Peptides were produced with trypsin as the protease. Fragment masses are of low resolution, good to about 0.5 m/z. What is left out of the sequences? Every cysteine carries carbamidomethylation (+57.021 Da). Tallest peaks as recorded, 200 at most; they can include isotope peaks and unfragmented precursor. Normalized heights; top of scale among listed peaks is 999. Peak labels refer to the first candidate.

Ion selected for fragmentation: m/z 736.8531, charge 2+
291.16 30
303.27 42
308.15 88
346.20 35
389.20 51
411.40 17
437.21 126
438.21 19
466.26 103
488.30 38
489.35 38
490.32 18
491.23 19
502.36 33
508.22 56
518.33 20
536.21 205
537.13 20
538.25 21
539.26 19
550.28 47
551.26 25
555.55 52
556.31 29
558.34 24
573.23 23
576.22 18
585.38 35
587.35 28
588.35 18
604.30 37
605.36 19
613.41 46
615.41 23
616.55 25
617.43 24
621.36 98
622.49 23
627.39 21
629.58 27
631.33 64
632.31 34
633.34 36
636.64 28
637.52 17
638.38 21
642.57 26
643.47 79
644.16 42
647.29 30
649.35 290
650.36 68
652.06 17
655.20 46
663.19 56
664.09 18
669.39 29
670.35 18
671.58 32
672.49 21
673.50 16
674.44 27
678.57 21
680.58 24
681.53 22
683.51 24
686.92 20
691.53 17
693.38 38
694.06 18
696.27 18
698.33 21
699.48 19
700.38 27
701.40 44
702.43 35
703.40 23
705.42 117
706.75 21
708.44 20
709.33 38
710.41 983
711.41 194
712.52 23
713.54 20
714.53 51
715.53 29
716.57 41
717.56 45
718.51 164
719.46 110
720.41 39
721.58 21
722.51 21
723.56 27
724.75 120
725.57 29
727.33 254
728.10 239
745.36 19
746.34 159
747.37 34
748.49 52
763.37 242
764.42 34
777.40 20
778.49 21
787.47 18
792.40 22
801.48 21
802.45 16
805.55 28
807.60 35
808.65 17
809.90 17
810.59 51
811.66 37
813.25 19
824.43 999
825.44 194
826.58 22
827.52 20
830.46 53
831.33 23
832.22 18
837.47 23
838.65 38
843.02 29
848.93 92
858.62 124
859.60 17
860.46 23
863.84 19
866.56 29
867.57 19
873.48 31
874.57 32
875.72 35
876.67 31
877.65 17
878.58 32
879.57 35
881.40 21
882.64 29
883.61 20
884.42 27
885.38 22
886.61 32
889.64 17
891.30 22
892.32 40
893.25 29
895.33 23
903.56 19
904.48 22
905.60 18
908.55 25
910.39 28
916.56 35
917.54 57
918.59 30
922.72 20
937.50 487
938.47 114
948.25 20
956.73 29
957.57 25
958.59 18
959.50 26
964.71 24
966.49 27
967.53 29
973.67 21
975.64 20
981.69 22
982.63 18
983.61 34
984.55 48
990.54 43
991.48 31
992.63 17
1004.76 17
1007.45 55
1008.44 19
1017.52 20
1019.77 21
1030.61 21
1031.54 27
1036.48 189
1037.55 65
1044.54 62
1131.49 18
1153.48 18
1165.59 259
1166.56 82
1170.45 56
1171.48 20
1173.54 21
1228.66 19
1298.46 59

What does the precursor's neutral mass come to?
By the relation M = (m/z − 1.00728) × 2, M is 1471.692 Da.

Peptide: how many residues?
11 residues in total.

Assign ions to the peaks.
y2 (303.27); y3 (466.26); y4 (613.41); y5 (710.41); y6 (824.43); y7 (937.50); y8 (1036.48); y9 (1165.59); b2 (308.15); b3 (437.21); b4 (536.21); b5 (649.35); b6 (763.37); b7 (860.46); b8 (1007.45); y5-NH3 (693.38); b5-H2O (631.33); b6-NH3 (746.34); a4 (508.22); a5 (621.36); b3 iso1 (438.21); b4 iso1 (537.13); b5-H2O iso1 (632.31); b5 iso1 (650.36); y5 iso1 (711.41); b6-NH3 iso1 (747.37); b6 iso1 (764.42); y6 iso1 (825.44); y7 iso1 (938.47); b8 iso1 (1008.44); y8 iso1 (1037.55); y9 iso1 (1166.56)

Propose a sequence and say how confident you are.
FCEVLNPFYQR (near certain)

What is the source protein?
Uncharacterized protein (A0A8W8M7A8), residues 1645 to 1655; number of other genes with the same peptide: 1.

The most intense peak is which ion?
m/z 824.43 is labelled y6, which refers to the last 6 residues (NPFYQR), charge 1+.

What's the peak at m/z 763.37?
The ion at m/z 763.37 is b6, corresponding to the first 6 residues (FCEVLN), charge 1+.